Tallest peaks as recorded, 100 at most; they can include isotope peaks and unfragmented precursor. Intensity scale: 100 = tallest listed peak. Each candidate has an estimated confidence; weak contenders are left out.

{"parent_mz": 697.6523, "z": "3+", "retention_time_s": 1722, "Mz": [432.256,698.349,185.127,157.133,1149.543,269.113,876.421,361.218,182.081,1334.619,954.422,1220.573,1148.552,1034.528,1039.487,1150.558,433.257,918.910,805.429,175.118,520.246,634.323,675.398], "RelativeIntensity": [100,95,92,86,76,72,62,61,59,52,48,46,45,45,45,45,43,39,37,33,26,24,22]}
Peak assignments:
y1 +R: 175.12
y3 +SV: 361.22
y4 +A: 432.26
y6 +MK(+114.04): 805.43
y9 +DNN: 1148.55
b2 +LA: 185.13
a2: 157.13
y4 iso1: 433.26
Leading candidate: LAADEEENADNNMK(+114.04)ASVR 90%
Chemical formula: C82H135N27O35S; Theoretical neutral mass: 2089.9335 Da; Error: +0.8 ppm; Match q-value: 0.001; Organism: Mus musculus

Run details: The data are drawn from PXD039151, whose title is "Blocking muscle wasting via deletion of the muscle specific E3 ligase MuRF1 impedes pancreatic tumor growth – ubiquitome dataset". The analysed material came from Mus musculus. The enzyme used for digestion was trypsin. Recorded with HCD fragmentation (instrument: Orbitrap Fusion Lumos).